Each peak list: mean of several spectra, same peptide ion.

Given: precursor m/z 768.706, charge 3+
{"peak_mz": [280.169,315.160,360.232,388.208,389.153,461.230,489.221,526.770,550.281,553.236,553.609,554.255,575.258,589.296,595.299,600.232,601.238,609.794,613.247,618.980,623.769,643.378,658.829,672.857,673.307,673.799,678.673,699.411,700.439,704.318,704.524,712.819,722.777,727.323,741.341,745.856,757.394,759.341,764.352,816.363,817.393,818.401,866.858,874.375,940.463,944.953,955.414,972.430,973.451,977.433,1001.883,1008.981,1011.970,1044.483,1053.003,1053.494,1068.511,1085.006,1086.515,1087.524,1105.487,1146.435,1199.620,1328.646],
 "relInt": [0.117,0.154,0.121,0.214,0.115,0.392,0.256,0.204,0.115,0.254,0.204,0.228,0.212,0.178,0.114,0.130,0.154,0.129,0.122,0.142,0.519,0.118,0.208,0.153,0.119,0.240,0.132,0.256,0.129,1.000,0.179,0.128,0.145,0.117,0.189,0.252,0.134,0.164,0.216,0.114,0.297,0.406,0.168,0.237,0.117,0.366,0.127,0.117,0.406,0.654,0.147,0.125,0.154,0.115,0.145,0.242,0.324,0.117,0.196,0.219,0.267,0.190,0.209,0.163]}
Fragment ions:
461.230  y4
589.296  y6
704.318  y7
817.393  y8
977.433  y9
489.221  y9++
1105.487  y10
553.236  y10++
609.794  y11++
1008.981  y19++
759.341  b8
874.375  b9
973.451  b10
1086.515  b11
1199.620  b12
1087.524  y10-H2O
764.352  y14-H2O++
741.341  b8-H2O
955.414  b10-H2O
1068.511  b11-H2O
389.153  int(C[Carbamidomethyl]ID)
Candidate: SISEN[Deamidated]GGIDVLLQC[Carbamidomethyl]IDGAGEQK (0.99)
PTMs: deamidation on N5 and carbamidomethylation on C14; Chemical formula: C95H158N26O38S; Theoretical neutral mass: 2303.0951 Da; Intensity explained: 44%; Cleavages seen: 11 of 21

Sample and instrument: Taxon: Zea mays. Fragmentation was done with CID.